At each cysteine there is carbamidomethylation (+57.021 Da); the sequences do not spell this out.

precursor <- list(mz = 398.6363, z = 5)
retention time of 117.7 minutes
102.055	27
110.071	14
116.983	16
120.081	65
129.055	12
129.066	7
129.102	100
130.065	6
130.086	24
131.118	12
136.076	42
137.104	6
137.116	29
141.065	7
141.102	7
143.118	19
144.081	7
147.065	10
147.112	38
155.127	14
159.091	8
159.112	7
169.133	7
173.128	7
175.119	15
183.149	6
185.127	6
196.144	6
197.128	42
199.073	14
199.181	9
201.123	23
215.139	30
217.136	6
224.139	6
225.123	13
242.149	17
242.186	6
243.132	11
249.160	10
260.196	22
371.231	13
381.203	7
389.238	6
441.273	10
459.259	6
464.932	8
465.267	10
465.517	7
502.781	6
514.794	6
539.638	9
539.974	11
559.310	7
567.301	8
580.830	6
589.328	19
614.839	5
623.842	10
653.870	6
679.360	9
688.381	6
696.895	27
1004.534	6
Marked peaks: imm E at 102.055; imm F at 120.081; y1-H2O at 129.102; y1-NH3 at 130.086; y1 at 147.112; b2-H2O at 224.139; b2-NH3 at 225.123; b2 at 242.149; y2-H2O at 242.186; y2 at 260.196; y3-H2O at 371.231; y3 at 389.238; y11(3+) at 464.932; y11(3+) M+1 at 465.267; y9(2+) at 589.328; y11-NH3(2+) at 688.381; y11(2+) at 696.895
Rank 1: LQLELSKVREEFKELK (prob. 90%)
Monoisotopic mass: 1988.1306 Da | Precursor mass error: +7.3 ppm | Share of listed intensity explained: 43% | Source protein: Prelamin-A/C (LMNA, P02545) | Neutral mass: 1988.145 Da

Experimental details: The material is from Homo sapiens. Recorded for this sample: material: breast tumour tissue (FFPE) spiked with super-SILAC mix. Digestion of the proteins employed trypsin. Fragmentation = HCD.